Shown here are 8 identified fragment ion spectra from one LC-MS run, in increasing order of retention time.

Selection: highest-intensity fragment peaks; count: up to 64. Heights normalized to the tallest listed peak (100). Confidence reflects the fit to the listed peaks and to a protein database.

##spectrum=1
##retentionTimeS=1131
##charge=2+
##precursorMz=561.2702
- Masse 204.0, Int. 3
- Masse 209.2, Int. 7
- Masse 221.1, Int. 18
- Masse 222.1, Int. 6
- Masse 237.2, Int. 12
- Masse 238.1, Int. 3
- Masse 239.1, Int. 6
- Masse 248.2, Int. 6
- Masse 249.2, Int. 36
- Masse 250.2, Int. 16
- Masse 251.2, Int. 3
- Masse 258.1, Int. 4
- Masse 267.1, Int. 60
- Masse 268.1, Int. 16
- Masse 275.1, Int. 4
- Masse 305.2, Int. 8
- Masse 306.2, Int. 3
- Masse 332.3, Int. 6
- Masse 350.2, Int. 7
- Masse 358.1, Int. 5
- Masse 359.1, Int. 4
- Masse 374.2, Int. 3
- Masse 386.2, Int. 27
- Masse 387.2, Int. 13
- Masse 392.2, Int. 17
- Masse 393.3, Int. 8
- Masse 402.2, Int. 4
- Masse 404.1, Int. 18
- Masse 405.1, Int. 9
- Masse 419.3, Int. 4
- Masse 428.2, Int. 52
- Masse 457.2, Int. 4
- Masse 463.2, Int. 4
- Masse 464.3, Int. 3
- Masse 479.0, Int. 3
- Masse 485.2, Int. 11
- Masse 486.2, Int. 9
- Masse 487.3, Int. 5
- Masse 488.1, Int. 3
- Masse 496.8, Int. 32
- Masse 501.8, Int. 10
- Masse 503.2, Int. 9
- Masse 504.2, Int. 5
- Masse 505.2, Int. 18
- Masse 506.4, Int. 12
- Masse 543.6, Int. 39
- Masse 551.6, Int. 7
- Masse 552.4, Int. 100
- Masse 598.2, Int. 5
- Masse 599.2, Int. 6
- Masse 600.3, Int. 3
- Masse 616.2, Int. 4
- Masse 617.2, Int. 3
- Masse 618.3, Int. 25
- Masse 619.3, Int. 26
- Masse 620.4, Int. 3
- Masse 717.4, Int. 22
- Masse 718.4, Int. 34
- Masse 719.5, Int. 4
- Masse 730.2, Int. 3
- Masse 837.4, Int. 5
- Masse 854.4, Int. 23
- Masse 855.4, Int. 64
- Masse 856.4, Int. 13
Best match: TGEDTLTEQK - 99%
Bond coverage: 4 of 9
Protein's organism: Bacillus subtilis
Fragment annotation: 258.1: y2-17, 275.1: y2, 386.2: y3-18, 404.1: y3, 505.2: y4, 552.4: p-18^2, 599.2: b6-18, 618.3: y5, 718.4: b7

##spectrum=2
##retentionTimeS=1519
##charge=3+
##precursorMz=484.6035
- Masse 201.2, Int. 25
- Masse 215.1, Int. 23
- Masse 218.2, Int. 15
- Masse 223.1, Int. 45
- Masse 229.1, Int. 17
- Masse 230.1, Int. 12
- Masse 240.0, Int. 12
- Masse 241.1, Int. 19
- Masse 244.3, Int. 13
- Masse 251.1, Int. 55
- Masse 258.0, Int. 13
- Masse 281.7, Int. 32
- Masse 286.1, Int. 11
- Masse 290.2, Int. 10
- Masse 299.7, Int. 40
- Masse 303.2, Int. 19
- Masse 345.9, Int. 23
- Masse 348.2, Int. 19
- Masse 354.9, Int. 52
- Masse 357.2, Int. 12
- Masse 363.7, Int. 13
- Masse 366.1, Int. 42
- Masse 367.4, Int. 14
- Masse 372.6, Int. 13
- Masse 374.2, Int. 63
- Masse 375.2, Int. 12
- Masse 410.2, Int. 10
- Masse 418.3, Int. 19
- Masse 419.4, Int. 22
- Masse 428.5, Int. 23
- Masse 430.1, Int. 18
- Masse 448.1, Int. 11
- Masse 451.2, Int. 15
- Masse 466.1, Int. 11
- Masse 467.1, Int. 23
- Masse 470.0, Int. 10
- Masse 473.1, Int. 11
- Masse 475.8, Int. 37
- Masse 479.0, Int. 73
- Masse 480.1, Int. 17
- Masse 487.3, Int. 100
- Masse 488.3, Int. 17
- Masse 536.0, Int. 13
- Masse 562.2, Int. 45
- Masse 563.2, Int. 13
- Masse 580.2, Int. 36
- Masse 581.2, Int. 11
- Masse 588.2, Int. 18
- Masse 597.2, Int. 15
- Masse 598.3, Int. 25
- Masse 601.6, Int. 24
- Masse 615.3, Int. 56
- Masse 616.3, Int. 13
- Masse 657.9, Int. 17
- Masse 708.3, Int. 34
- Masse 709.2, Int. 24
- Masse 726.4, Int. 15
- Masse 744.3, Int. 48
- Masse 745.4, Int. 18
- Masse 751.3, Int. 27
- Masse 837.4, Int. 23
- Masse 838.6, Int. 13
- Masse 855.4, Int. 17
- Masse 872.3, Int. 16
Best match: HLDLTQEQLAKR - 99%
Bond coverage: 9 of 11
Protein's organism: Bacillus subtilis
Fragment annotation: 223.1: a2, 244.3: y4^2, 251.1: b2, 303.2: y2, 354.9: b6^2, 366.1: b3, 372.6: y6^2, 374.2: y3, 375.2: y3 isotope, 419.4: b7^2, 451.2: a4, 487.3: y4, 488.3: y4 isotope, 580.2: b5, 581.2: b5 isotope, 601.6: y10^2, 615.3: y5, 616.3: y5 isotope, 657.9: y11^2, 708.3: b6, 744.3: y6, 745.4: y6 isotope, 837.4: b7

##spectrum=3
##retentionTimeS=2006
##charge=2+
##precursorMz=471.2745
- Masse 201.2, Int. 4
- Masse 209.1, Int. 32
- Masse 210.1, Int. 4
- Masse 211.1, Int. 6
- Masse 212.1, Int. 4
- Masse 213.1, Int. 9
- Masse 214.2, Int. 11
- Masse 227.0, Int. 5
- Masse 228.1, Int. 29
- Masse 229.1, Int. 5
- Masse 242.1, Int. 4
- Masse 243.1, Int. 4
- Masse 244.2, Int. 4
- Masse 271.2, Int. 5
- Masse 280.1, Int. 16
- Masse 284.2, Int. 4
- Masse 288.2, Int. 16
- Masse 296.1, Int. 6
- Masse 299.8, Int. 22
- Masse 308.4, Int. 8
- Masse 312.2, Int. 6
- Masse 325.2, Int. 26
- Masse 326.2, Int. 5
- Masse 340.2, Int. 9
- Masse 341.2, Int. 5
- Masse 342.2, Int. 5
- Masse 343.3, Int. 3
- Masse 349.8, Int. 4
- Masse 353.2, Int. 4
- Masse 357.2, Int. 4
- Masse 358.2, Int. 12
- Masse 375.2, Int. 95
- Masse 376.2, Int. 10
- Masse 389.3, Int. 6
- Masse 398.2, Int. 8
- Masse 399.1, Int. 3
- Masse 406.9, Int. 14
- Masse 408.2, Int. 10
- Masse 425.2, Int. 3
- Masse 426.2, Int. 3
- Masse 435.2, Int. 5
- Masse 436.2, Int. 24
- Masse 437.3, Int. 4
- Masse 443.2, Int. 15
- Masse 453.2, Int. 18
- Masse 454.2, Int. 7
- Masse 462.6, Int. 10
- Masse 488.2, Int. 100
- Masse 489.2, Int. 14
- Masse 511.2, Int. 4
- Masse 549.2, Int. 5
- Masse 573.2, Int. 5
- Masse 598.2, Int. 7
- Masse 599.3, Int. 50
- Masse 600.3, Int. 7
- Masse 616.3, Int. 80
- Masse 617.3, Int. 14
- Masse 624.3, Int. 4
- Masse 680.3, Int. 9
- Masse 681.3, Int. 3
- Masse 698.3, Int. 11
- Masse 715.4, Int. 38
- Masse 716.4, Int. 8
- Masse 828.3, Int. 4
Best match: EPVQLSLR - 99%
Bond coverage: 6 of 7
Protein's organism: Bacillus subtilis
Fragment annotation: 209.1: b2-18, 227.0: b2, 271.2: y2-17, 288.2: y2, 299.8: y5-18^2, 357.2: y3-18, 358.2: y6^2 or y3-17, 375.2: y3, 376.2: y3 isotope, 406.9: y7^2, 426.2: a4, 436.2: b4-18, 454.2: b4, 488.2: y4, 489.2: y4 isotope, 549.2: b5-18, 598.2: y5-18, 599.3: y5-17, 600.3: y5-17 isotope, 616.3: y5, 617.3: y5 isotope, 698.3: y6-17, 715.4: y6, 716.4: y6 isotope

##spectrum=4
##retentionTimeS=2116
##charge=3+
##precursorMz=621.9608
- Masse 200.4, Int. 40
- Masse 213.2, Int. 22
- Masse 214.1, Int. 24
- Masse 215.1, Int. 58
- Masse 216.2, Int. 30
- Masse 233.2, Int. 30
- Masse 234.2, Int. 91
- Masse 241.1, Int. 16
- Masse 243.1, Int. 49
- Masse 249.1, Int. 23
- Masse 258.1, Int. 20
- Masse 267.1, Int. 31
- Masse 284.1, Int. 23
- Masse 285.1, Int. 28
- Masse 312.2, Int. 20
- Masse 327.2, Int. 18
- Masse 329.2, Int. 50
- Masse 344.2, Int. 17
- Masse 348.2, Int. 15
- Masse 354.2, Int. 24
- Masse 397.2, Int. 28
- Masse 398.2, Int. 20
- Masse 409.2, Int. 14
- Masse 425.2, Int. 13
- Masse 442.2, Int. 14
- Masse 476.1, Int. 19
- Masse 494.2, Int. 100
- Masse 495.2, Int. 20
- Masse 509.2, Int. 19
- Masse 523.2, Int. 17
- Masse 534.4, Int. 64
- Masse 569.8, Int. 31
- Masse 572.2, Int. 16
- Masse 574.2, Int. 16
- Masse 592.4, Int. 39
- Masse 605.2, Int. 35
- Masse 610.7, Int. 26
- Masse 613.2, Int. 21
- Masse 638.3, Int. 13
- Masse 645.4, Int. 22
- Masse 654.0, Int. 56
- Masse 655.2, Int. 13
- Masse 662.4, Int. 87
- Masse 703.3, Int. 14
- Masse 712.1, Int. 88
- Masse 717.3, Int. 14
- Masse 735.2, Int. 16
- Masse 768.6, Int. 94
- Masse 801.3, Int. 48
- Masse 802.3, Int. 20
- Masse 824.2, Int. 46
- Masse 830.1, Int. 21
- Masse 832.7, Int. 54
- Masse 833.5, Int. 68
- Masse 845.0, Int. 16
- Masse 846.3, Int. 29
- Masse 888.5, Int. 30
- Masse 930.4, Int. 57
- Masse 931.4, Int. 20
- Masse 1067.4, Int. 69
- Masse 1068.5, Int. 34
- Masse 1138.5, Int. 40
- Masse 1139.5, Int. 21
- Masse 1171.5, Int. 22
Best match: AQELVNAAHEFC[Carbamidomethyl]PYSK - 99%
Bond coverage: 13 of 15
Protein's organism: Bacillus subtilis
Fragment annotation: 234.2: y2, 312.2: b3-17, 329.2: b3, 397.2: y3, 425.2: b4-17, 442.2: b4, 494.2: y4, 495.2: y4 isotope, 523.2: b5-18 or b10-18^2, 534.4: y8^2, 569.8: y9^2, 605.2: y10^2, 638.3: b6-17, 654.0: y5, 662.4: y11^2, 712.1: y12^2, 768.6: y13^2, 801.3: y6, 802.3: y6 isotope, 832.7: y14^2, 930.4: y7, 931.4: y7 isotope, 1067.4: y8, 1068.5: y8 isotope, 1138.5: y9, 1139.5: y9 isotope

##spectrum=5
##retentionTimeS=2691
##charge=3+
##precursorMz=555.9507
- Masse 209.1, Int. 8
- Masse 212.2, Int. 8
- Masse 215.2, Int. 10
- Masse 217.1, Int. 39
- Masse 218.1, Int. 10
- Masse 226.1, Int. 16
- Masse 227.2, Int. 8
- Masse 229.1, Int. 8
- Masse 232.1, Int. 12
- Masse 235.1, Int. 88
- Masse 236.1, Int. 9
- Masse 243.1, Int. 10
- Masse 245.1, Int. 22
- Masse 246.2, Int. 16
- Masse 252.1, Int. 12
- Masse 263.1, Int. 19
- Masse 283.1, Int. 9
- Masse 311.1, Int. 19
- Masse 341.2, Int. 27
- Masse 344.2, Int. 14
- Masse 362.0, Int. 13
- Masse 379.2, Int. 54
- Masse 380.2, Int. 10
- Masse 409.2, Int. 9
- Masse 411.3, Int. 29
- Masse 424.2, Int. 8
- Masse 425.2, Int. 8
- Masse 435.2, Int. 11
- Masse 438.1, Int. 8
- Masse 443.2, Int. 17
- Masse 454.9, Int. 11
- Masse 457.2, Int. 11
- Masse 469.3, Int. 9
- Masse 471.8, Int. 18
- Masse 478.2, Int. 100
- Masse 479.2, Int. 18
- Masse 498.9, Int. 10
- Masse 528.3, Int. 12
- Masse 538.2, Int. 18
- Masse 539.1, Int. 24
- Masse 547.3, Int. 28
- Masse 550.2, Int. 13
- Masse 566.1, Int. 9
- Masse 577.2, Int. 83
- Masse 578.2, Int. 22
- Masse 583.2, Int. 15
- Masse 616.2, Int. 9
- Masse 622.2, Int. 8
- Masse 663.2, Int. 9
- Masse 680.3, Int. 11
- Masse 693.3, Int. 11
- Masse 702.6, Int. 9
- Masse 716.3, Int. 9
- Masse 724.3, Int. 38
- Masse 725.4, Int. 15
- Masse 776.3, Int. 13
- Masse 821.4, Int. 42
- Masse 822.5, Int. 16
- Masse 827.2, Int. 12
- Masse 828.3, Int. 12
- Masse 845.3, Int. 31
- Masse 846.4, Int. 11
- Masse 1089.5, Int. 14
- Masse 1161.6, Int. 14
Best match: DFNKPNEPFVVFGR - 99%
Bond coverage: 9 of 13
Protein's organism: Bacillus subtilis
Fragment annotation: 232.1: y2, 235.1: a2, 263.1: b2, 379.2: y3, 380.2: y3 isotope, 411.3: y7^2, 471.8: b8^2, 478.2: y4, 479.2: y4 isotope, 550.2: p-18^3, 577.2: y5, 578.2: y5 isotope, 702.6: y12^2, 716.3: b6, 724.3: y6, 725.4: y6 isotope, 821.4: y7, 822.5: y7 isotope, 845.3: b7, 846.4: b7 isotope, 1089.5: b9, 1161.6: y10

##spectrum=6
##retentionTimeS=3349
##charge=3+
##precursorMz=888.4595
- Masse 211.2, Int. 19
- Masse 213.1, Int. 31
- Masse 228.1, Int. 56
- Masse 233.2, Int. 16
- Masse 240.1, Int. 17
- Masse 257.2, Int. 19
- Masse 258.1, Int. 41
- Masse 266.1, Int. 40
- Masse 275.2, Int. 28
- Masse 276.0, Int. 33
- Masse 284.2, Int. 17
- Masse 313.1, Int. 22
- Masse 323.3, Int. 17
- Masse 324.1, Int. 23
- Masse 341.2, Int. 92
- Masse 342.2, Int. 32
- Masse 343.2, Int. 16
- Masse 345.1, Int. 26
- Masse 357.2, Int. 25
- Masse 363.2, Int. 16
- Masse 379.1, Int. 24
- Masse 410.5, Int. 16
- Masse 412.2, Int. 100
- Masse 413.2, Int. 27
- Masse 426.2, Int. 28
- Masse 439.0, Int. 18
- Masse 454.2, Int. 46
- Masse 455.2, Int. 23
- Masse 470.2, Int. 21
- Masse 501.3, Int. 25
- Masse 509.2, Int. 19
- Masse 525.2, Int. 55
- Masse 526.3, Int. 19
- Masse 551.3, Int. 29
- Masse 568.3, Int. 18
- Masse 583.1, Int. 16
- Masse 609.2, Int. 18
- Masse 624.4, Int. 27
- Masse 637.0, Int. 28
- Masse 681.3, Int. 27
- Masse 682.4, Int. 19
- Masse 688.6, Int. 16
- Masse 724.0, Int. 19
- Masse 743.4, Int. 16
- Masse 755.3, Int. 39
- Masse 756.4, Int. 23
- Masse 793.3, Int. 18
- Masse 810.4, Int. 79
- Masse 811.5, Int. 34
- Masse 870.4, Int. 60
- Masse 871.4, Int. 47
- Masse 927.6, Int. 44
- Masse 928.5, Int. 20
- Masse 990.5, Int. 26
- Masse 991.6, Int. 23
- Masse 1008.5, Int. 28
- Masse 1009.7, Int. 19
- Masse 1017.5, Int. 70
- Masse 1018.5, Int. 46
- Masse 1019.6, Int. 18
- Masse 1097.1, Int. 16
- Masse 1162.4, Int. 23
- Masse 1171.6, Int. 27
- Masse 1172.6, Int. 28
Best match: KVIINLEPTYC[Carbamidomethyl]DSLFDMVIHQK - 99%
Bond coverage: 15 of 21
Protein's organism: Bacillus subtilis
Fragment annotation: 228.1: b2, 258.1: y2-17, 275.2: y2, 324.1: b3-17, 341.2: b3, 412.2: y3, 413.2: y3 isotope, 454.2: b4 or b8^2, 509.2: y8^2, 525.2: y4, 526.3: y4 isotope, 551.3: b5-17, 568.3: b5, 609.2: y10^2, 624.4: y5, 681.3: b6, 724.0: b12^2, 755.3: y6, 756.4: y6 isotope, 810.4: b7, 811.5: b7 isotope, 870.4: y7, 927.6: y15^2, 990.5: b9-18, 1008.5: b9, 1017.5: y8, 1018.5: y8 isotope, 1171.6: b10

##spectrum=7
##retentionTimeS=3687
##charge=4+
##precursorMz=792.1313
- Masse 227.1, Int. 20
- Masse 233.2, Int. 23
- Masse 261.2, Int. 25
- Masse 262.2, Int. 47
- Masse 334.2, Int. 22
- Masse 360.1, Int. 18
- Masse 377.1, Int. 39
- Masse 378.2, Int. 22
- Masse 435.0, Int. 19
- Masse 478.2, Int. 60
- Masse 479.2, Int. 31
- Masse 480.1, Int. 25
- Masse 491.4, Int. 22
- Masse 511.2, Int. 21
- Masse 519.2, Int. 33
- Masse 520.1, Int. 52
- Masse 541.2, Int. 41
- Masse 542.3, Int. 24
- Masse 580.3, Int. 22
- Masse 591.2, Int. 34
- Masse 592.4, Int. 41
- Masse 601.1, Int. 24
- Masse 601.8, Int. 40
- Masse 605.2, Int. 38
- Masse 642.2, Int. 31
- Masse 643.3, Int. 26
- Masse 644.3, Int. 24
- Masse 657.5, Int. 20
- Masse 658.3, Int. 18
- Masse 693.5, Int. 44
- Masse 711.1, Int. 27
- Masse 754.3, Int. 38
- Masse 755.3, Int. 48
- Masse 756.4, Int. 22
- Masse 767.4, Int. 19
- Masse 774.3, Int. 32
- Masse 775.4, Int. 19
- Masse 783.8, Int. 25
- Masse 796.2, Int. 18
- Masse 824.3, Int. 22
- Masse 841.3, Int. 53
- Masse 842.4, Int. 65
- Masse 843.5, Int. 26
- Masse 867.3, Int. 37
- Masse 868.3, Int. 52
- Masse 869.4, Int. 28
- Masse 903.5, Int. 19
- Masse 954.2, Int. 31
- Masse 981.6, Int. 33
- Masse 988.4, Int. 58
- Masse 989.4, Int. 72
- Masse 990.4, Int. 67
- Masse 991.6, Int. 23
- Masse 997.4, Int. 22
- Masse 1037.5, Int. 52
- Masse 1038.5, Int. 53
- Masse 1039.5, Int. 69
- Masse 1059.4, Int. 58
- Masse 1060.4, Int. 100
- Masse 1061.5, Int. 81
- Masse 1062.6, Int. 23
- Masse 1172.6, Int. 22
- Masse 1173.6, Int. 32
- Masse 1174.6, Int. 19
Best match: IGLDQDILEYVTSANIAC[Carbamidomethyl]GFHAGDPSVM[Oxidation]R - 90%
Bond coverage: 10 of 28
Protein's organism: Bacillus subtilis
Fragment annotation: 605.2: y5, 642.2: b6, 755.3: b7, 756.4: b7 isotope, 767.4: y14^2, 824.3: y15^2, 842.4: y23^3, 868.3: b8, 869.4: b8 isotope, 903.5: y17^2, 954.2: y18^2, 989.4: b18^2, 997.4: b9

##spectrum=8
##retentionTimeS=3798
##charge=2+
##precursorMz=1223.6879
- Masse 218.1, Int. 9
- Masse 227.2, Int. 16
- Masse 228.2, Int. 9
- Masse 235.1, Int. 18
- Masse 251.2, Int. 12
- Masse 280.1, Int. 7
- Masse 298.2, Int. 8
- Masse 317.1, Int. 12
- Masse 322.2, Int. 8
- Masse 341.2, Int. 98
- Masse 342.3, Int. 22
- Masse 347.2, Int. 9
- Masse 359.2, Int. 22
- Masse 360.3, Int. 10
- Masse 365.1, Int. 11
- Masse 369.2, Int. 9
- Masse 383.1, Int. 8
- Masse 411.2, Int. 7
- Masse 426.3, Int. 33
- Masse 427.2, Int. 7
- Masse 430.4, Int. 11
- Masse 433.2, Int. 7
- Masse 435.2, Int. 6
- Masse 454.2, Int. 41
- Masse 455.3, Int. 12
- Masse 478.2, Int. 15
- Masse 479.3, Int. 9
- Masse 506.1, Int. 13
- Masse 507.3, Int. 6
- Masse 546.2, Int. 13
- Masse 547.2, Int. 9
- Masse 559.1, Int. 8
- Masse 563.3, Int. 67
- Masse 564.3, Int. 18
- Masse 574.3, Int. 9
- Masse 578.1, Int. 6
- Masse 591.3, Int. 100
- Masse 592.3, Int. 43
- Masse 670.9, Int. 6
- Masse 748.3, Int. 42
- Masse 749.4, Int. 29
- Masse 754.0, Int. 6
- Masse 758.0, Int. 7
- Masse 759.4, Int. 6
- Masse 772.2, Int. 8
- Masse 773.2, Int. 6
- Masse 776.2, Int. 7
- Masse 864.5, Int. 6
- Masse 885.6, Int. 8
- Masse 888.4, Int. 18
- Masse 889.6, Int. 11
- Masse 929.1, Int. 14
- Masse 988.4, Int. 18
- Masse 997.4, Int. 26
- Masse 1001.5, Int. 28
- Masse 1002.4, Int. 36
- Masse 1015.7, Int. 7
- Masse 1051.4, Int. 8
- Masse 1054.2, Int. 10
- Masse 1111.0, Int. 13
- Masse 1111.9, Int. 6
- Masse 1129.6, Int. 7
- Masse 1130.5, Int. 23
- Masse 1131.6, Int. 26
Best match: IINIHPSLLPAFPGIDAVGQAFR - 99%
Bond coverage: 8 of 22
Protein's organism: Bacillus subtilis
Fragment annotation: 322.2: y2, 341.2: b3, 426.3: a4, 454.2: b4, 455.3: b4 isotope, 563.3: a5, 574.3: b5-17, 591.3: b5, 592.3: b5 isotope, 748.3: y7, 888.4: b8, 889.6: b8 isotope, 1001.5: b9, 1130.5: y11

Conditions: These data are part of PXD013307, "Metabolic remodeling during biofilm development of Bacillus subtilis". Biological source: Bacillus subtilis subsp. subtilis NCIB 3610 = ATCC 6051 = DSM 10. Conditions of this sample: strain: NCIB 3610; material: pellicle biofilm cells; time: 28 h. Digestion enzyme: trypsin. Fragmentation: HCD. Low-resolution MS/MS; allow 0.5 m/z on fragment masses.